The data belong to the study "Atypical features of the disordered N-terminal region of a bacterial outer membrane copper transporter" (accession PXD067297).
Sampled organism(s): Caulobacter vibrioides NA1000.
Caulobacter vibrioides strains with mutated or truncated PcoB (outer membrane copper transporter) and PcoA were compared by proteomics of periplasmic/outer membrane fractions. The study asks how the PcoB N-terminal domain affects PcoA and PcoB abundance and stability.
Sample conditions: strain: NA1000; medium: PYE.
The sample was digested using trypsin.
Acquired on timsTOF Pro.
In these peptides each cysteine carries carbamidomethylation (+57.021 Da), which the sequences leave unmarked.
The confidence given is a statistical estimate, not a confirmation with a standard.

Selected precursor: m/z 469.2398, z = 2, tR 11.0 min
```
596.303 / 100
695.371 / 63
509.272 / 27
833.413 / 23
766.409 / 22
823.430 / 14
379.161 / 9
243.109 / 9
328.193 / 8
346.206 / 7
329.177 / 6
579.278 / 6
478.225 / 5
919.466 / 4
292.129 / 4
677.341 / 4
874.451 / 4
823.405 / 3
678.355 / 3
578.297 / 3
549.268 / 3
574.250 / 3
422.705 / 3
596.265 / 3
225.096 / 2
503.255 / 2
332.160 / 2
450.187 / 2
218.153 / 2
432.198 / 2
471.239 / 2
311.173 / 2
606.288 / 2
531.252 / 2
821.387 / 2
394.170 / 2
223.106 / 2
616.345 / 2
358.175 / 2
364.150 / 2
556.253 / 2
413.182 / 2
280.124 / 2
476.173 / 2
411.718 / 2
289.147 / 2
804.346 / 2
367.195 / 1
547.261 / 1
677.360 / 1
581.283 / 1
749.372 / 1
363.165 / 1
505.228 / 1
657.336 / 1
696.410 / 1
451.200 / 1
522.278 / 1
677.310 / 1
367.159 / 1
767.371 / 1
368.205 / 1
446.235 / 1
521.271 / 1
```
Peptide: NGAVSYQAK - 0.99
Calculated monoisotopic mass: 936.4665 Da | Precursor error: -1.5 ppm | Intensity explained: 68% | Bond coverage: 7 of 8 | Protein match: Aminoacyl-histidine dipeptidase (CCNA_03127, A0A0H3CE08) | Protein's organism: Caulobacter vibrioides | Order taken from the database: A8-K9
Matched peaks: 218.153: y(2); 225.096: b(3)-H2O; 243.109: b(3); 292.129: int. YQ; 346.206: y(3); 363.165: int. YQA; 379.161: int. SYQ; 509.272: y(4); 578.297: y(5)-H2O; 579.278: y(5)-NH3; 596.303: y(5); 677.360: y(6)-H2O; 695.371: y(6); 766.409: y(7); 823.430: y(8)